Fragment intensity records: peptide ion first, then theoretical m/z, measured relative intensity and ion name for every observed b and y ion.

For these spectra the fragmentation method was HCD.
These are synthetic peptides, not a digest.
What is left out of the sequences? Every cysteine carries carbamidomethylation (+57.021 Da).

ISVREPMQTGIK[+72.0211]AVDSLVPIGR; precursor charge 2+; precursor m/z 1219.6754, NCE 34
175.12 25 y1
201.12 5 b2
232.14 7 y2
442.28 48 y4
456.29 12 b4
541.35 8 y5
585.34 15 b5
654.43 4 y6
706.88 2 b12²⁺
741.46 100 y7
742.40 3 b13²⁺
813.43 3 b7
856.49 7 y8
955.56 5 y9
1026.59 5 y10
1099.56 3 b10
1212.64 11 b11
1226.71 7 y11
1396.82 8 y13
1412.76 3 b12
1497.86 9 y14
1582.86 4 b14
1625.92 4 y15
1697.89 57 b15
1854.02 19 y17
1983.06 5 y18
1997.07 9 b18

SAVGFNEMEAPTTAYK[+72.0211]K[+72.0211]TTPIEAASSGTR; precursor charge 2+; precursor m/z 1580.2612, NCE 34
159.08 3 b2
175.12 12 y1
258.14 3 b3
315.17 4 b4
333.19 13 y3
420.22 17 y4
462.23 8 b5
507.25 29 y5
578.29 23 y6
649.33 36 y7
705.32 15 b7
778.37 29 y8
836.36 5 b8
891.45 4 y9
965.40 5 b9
988.51 100 y10
1036.44 6 b10
1089.55 40 y11
1190.60 42 y12
1191.58 43 b21²⁺
1390.72 35 y13
1590.83 18 y14
1753.90 10 y15
1824.93 4 y16

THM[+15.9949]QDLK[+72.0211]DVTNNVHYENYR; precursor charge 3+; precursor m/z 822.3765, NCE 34
175.12 44 y1
239.11 100 b2
338.18 8 y2
386.15 18 b3
441.20 39 y6²⁺
452.23 23 y3
471.72 7 b7²⁺
581.27 31 y4
629.23 11 b5
655.30 11 y10²⁺
742.32 11 b6
744.33 74 y5
762.35 12 y12²⁺
881.39 98 y6
942.43 11 b7
976.46 9 y15²⁺
980.46 19 y7
1057.46 17 b8
1094.50 19 y8
1114.01 8 y17²⁺
1208.54 28 y9
1309.59 41 y10
1408.66 11 y11
1523.69 17 y12

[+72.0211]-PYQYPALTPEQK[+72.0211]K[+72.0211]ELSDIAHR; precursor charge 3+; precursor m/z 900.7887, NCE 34
175.12 87 y1
312.18 41 y2
383.21 34 y3
496.30 89 y4
611.33 38 y5
698.36 99 y6
811.44 100 y7
940.48 18 y8
1039.05 10 y17²⁺

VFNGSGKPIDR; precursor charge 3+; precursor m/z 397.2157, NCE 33
175.12 55 y1
247.14 2 b2
250.65 5 y4²⁺
290.15 6 y2
343.20 2 y6²⁺
386.72 4 y7²⁺
403.23 5 y3
415.23 12 y8²⁺
500.28 100 y4
628.38 3 y5
685.40 16 y6
772.43 6 y7
829.45 14 y8

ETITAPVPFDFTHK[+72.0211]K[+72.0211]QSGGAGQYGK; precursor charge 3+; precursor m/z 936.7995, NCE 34
147.11 25 y1
204.13 23 y2
231.10 43 b2
367.20 53 y3
552.28 18 y5
680.34 22 y7
824.39 36 y9
952.45 23 y10
1049.01 100 y18²⁺
1147.07 39 y20²⁺
1152.56 32 y11
1352.68 26 y12

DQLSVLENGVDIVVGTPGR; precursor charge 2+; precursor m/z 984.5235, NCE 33
175.12 13 y1
232.14 1 y2
244.09 100 b2
329.19 42 y3
357.18 28 b3
430.24 8 y4
444.21 11 b4
487.26 35 y5
543.28 4 b5
586.33 26 y6
656.36 2 b6
685.40 18 y7
713.39 1 y14²⁺
798.48 34 y8
913.51 15 y9
1012.58 7 y10
1069.60 53 y11
1382.72 2 b13

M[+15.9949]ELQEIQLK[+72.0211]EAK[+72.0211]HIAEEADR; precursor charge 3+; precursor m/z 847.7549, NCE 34
175.12 100 y1
277.09 37 b2
361.18 8 y3
390.17 30 b3
470.73 7 y8²⁺
490.23 8 y4
690.31 32 y6
803.39 18 y7
827.43 12 y13²⁺
891.46 11 y14²⁺
940.45 31 y8
948.00 16 y15²⁺
1140.56 10 y9
1211.60 24 y10
1340.64 17 y11
1540.76 10 y12

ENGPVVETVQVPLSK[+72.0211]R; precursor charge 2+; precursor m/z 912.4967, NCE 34
175.12 21 y1
244.09 8 b2
301.11 1 b3
375.24 4 y2
398.17 1 b4
462.27 6 y3
497.24 5 b5
575.35 2 y4
596.30 3 b6
672.40 100 y5
771.47 27 y6
899.53 46 y7
998.60 30 y8
1099.65 61 y9
1228.69 90 y10
1327.76 54 y11
1426.83 7 y12
1523.88 3 y13
1580.90 3 y14

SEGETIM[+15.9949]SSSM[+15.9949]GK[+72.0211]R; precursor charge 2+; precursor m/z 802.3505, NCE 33
175.12 31 y1
217.08 56 b2
274.10 42 b3
375.24 6 y2
403.15 19 b4
432.26 29 y3
494.22 9 y8²⁺
504.19 17 b5
550.76 5 y9²⁺
579.29 11 y4
601.28 3 y10²⁺
617.28 7 b6
666.32 26 y5
753.36 39 y6
764.31 2 b7
840.39 100 y7
987.42 100 y8
1100.51 28 y9
1201.56 27 y10
1330.60 2 y11
1387.62 7 y12

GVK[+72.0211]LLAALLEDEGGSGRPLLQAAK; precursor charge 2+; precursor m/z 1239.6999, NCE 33
147.11 7 y1
289.19 5 y3
357.21 100 b3
417.25 5 y4
470.30 28 b4
583.38 18 b5
654.42 18 b6
725.46 26 b7
740.47 10 y7
838.54 16 b8
912.99 6 y18²⁺
948.51 11 y19²⁺
1005.05 8 y20²⁺
1097.64 6 y11
1154.66 27 y12
1283.71 25 y13
1398.73 30 y14
1527.78 36 y15
1640.86 36 y16
1753.94 31 y17
1824.98 21 y18
1896.02 25 y19